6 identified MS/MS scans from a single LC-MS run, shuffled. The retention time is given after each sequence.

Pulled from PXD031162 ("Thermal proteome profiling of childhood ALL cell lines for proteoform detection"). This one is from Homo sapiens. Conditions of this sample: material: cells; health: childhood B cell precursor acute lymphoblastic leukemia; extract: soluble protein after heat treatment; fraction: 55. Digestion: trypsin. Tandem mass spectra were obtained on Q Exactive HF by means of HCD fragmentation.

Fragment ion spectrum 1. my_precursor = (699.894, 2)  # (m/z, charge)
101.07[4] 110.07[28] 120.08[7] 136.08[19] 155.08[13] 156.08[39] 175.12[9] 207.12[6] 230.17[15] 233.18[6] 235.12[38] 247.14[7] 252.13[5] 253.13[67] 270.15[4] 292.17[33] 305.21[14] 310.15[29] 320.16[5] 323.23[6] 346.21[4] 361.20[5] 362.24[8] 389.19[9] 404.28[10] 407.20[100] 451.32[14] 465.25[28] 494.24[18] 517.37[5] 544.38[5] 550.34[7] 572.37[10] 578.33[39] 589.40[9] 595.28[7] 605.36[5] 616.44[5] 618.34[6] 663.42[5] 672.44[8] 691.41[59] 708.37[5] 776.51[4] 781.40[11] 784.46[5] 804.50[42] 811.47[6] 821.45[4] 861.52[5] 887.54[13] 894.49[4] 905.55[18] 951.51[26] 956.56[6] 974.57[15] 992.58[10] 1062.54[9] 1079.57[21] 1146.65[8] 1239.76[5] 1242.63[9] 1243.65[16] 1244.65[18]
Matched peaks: 156.08 is y1 +H | 253.13 is y2 +P | 310.15 is y3 +G | 407.20 is y4 +P | 494.24 is y5 +S | 595.28 is y6 +T | 708.37 is y7 +L | 821.45 is y8 +L | 465.25 is b1 +(tmtpro)-C(cam) | 578.33 is b2 +I | 691.41 is b3 +L | 804.50 is b4 +L | 905.55 is b5 +T | 992.58 is b6 +S | 1146.65 is b8 +PG | 235.12 is y2-H2O | 389.19 is y4-H2O | 887.54 is b5-H2O | 974.57 is b6-H2O | 550.34 is a2 | 663.42 is a3 | 776.51 is a4 | 155.08 is int PG | 252.13 is int PGP | 110.07 is H immonium | 305.21 is intact tag
Putative peptide: (tmtpro)-C(cam)ILLTSPGPH (confidence 99%)
Eluted at 50.0 min

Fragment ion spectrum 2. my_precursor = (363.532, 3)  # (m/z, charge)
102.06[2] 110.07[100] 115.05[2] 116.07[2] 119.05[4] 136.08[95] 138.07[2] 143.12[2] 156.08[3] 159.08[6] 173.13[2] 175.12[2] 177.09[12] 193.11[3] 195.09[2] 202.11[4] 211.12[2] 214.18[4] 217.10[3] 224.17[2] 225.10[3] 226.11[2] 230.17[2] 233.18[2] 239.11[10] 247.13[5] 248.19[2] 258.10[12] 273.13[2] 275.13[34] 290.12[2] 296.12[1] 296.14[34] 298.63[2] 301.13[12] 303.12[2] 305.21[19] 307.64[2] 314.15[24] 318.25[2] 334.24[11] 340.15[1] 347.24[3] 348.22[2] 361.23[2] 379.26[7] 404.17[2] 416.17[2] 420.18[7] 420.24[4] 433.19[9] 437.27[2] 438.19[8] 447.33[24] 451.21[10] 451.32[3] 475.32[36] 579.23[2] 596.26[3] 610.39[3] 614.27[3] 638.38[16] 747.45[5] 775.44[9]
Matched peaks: 177.09 is y2 +TG | 314.15 is y3 +H | 451.21 is y4 +H | 226.11 is y4(2+) | 614.27 is y5 +Y | 307.64 is y5(2+) | 475.32 is b2 +(tmtpro)-GI | 638.38 is b3 +Y | 775.44 is b4 +H | 159.08 is y2-H2O | 296.14 is y3-H2O | 433.19 is y4-H2O | 217.10 is y4-H2O(2+) | 596.26 is y5-H2O | 298.63 is y5-H2O(2+) | 334.24 is a1 | 447.33 is a2 | 610.39 is a3 | 747.45 is a4 | 211.12 is int HT-CO | 239.11 is int HT | 247.13 is int HH-CO | 273.13 is int YH-CO | 275.13 is int HH | 301.13 is int YH | 438.19 is int YHH | 110.07 is H immonium | 136.08 is Y immonium | 305.21 is intact tag
Putative peptide: (tmtpro)-GIYHHTG (confidence 90%)
Eluted at 16.3 min

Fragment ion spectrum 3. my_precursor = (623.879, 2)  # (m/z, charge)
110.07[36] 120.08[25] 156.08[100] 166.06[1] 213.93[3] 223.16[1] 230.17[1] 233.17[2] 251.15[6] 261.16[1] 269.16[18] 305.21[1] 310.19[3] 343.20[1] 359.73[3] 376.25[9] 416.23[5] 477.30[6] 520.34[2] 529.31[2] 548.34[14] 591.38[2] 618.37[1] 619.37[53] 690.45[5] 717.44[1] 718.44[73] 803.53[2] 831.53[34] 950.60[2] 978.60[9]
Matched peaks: 156.08 is y1 +H | 269.16 is y2 +L | 416.23 is y3 +F | 529.31 is y4 +I | 376.25 is b1 +(tmtpro)-A | 477.30 is b2 +T | 548.34 is b3 +A | 619.37 is b4 +A | 718.44 is b5 +V | 831.53 is b6 +I | 978.60 is b7 +F | 251.15 is y2-H2O | 520.34 is a3 | 591.38 is a4 | 690.45 is a5 | 803.53 is a6 | 950.60 is a7 | 233.17 is int IF-CO | 261.16 is int IF | 343.20 is int TAAV | 110.07 is H immonium | 120.08 is F immonium | 305.21 is intact tag
Putative peptide: (tmtpro)-ATAAVIFLH (confidence 99%)
Eluted at 59.1 min

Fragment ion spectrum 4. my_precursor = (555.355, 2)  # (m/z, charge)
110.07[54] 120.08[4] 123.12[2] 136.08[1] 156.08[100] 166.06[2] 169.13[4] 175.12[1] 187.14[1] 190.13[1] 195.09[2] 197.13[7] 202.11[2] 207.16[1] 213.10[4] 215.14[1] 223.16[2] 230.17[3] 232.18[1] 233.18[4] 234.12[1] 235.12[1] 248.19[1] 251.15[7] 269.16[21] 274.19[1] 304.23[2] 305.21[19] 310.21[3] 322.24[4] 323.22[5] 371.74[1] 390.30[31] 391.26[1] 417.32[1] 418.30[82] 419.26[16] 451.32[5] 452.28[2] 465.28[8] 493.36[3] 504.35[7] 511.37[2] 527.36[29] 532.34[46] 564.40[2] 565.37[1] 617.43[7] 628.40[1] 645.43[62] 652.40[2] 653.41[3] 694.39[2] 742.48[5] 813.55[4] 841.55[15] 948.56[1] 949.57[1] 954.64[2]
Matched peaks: 156.08 is y1 +H | 269.16 is y2 +L | 465.28 is y4 +PV | 419.26 is b1 +(tmtpro)-N | 532.34 is b2 +L | 645.43 is b3 +L | 742.48 is b4 +P | 841.55 is b5 +V | 954.64 is b6 +L | 251.15 is y2-H2O | 628.40 is b3-NH3 | 391.26 is a1 | 504.35 is a2 | 617.43 is a3 | 813.55 is a5 | 169.13 is int PV-CO | 197.13 is int PV | 310.21 is int LPV | 110.07 is H immonium | 305.21 is intact tag
Putative peptide: (tmtpro)-NLLPVLH (confidence 98%)
Eluted at 57.9 min

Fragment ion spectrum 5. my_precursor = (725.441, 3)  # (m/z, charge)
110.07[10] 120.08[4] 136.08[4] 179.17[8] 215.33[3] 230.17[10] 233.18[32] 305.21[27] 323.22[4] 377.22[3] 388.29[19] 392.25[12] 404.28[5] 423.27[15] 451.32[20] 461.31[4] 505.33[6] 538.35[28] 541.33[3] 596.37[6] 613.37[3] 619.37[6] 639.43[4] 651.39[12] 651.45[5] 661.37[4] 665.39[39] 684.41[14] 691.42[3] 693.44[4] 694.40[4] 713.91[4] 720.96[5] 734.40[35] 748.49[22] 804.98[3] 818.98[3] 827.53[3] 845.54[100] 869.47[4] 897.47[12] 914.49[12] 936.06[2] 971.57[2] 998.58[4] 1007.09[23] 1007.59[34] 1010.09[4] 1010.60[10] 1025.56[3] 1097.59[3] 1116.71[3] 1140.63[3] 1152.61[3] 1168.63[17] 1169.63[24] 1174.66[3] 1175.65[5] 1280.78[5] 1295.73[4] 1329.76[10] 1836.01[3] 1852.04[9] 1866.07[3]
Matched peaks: 451.32 is y1 +K(tmtpro) | 538.35 is y2 +S | 748.49 is y4 +PI | 845.54 is y5 +P | 423.27 is y5(2+) | 639.43 is y6(2+) +K(tmtpro) | 720.96 is y7(2+) +Y | 392.25 is b1 +(tmtpro)-S | 505.33 is b2 +L | 619.37 is b3 +N | 734.40 is b4 +D | 897.47 is b5 +Y | 1329.76 is b6 +K(tmtpro) | 665.39 is b6(2+) | 713.91 is b7(2+) +P | 818.98 is b9(2+) +PI | 827.53 is y5-H2O | 869.47 is a5 | 596.37 is int YK(tmtpro) | 136.08 is Y immonium | 305.21 is intact tag
Putative peptide: (tmtpro)-SLNDYK(tmtpro)PPISK(tmtpro) (confidence 99%)
Eluted at 45.7 min

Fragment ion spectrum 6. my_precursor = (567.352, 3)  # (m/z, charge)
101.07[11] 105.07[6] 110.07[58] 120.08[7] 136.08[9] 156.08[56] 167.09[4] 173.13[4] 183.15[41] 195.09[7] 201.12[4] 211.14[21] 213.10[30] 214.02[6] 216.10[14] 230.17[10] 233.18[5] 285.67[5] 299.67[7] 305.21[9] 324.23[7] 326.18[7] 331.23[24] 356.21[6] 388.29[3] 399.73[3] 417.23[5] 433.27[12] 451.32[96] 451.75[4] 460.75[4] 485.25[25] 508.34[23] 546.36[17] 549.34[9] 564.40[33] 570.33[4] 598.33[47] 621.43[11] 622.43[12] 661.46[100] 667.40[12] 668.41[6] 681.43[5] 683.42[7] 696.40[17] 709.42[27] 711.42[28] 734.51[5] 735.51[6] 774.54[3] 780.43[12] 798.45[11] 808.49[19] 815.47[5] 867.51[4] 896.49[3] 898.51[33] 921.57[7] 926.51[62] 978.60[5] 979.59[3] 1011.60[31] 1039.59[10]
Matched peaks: 451.32 is y1 +K(tmtpro) | 564.40 is y2 +I | 661.46 is y3 +P | 331.23 is y3(2+) | 774.54 is y4 +L | 485.25 is b4 | 598.33 is b5 +I | 299.67 is b5(2+) | 711.42 is b6 +L | 798.45 is b7 +S | 399.73 is b7(2+) | 926.51 is b8 +Q | 1039.59 is b9 +L | 570.33 is a5 | 683.42 is a6 | 898.51 is a8 | 1011.60 is a9 | 173.13 is int LS-CO | 183.15 is int LP-CO | 201.12 is int LS | 211.14 is int LP | 216.10 is int SQ | 324.23 is int LPI | 101.07 is Q immonium | 305.21 is intact tag
Putative peptide: RAQEILSQLPIK(tmtpro) (confidence 99%)
Eluted at 47.9 min